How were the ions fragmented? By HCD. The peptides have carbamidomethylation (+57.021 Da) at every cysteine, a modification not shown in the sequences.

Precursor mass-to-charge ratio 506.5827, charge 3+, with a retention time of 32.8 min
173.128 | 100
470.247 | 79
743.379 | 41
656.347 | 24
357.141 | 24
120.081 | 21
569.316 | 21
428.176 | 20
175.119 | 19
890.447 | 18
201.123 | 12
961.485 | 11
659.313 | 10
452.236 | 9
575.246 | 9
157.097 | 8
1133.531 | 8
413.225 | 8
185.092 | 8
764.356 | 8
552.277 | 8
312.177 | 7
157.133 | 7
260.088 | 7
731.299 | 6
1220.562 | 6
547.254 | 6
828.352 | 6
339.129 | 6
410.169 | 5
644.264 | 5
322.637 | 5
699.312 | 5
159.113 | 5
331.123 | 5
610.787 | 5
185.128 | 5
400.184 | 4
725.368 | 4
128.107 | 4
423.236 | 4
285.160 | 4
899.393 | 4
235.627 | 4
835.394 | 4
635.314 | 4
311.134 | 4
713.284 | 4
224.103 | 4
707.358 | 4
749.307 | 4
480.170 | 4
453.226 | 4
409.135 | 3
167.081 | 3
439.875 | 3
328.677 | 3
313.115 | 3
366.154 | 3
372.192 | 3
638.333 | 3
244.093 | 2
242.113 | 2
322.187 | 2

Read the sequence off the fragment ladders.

The precursor's neutral mass is 1516.726 Da, given m/z 506.5827 and charge 3+.

y series, read from the C-terminus, starting from water plus a proton (19.018):
y1 175.119: +156.101 = R
y2 312.177: +137.058 = H
y3 413.225: +101.048 = T
y4 470.247: +57.022 = G
y5 569.316: +99.069 = V
y6 656.347: +87.031 = S
y7 743.379: +87.032 = S
y8 890.447: +147.068 = F
y9 961.485: +71.038 = A
y11 1133.531: +172.046 = tentatively D + G, order unknown
y12 1220.562: +87.031 = S
Remaining mass between the last y ion and MH+: 297.17 = unidentified residues

Putting the steps together: [297.17]S[172.046]AFSSVGTHR. This is not a full sequence.

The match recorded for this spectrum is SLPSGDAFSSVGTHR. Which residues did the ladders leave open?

297.17 = SLP (calculated 297.169)
172.046 = GD (calculated 172.048)
The peptide's calculated mass is 1516.727 Da.

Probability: 0.99
Fragment matches: 120.081 is immonium F | 157.097 is internal-VG | 167.081 is internal-PS-H2O | 173.128 is a2 | 175.119 is y1 | 185.092 is internal-PS | 201.123 is b2 | 224.103 is internal-PSG-H2O | 235.627 is y4 2+ | 242.113 is internal-PSG | 244.093 is internal-GDA | 260.088 is internal-SGD | 285.160 is y5 2+ | 312.177 is y2 | 328.677 is y6 2+ | 331.123 is internal-SGDA | 357.141 is internal-PSGD | 372.192 is y7 2+ | 413.225 is y3 | 428.176 is internal-PSGDA | 439.875 is y13 3+ | 452.236 is y4-H2O | 470.247 is y4 | 569.316 is y5 | 575.246 is internal-PSGDAF | 610.787 is y12 2+ | 638.333 is y6-H2O | 656.347 is y6 | 659.313 is y13 2+ | 725.368 is y7-H2O | 743.379 is y7 | 890.447 is y8 | 961.485 is y9 | 1133.531 is y11 | 1220.562 is y12
Likely interfering peptide: LAEM(+15.99)ETFR/2 at m/z 506.74, with 185.128 is b2 | 322.187 is y2 | 423.236 is y3 | 552.277 is y4 | 699.312 is y5 | 828.352 is y6 | 899.393 is y7